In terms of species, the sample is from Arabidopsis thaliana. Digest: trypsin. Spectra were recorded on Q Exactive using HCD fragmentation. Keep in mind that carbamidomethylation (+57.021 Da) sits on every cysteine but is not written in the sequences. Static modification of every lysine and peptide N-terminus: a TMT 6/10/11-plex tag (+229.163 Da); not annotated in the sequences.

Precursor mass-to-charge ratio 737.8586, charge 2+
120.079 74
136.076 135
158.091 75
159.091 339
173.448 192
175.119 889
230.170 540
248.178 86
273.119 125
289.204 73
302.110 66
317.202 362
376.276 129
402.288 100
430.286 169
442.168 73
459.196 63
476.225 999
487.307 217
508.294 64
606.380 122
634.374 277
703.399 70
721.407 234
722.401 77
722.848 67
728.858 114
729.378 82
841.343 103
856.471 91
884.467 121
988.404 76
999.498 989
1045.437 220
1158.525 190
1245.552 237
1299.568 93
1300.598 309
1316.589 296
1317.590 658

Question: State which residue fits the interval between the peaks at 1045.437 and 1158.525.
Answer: Here the gap is 113.088, a match for leucine or isoleucine (L/I) with its residue mass of 113.084.

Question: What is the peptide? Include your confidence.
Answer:
1. SLGFSYDWDR	0.99

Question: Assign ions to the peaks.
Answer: 120.079 = imm(F), 136.076 = imm(Y), 158.091 = y1-17, 159.091 = imm(W), 175.119 = y1, 230.170 = cleaved tag, 273.119 = y2-17, 289.204 = a1, 302.110 = internal DW, 317.202 = b1, 402.288 = a2, 430.286 = b2, 459.196 = y3-17, 476.225 = y3, 487.307 = b3, 606.380 = a4, 634.374 = b4, 703.399 = b5-18, 721.407 = b5, 728.858 = parent-18^2+, 841.343 = y6, 856.471 = a6, 884.467 = b6, 999.498 = b7, 1045.437 = y8, 1158.525 = y9, 1300.598 = b9

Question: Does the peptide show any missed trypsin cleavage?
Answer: None were missed.

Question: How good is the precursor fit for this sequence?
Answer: The calculated value is m/z 737.8618, and the resulting error is -4.4 ppm.

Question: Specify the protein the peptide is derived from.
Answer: Leucine--tRNA ligase, chloroplastic/mitochondrial (EMB2369, Q9XEA0), residues 197 to 206 (not unique: other genes encoding it, 4).

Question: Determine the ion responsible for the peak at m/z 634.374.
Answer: The annotation at m/z 634.374 is b4, which stands for the first 4 residues (SLGF), charge 1+.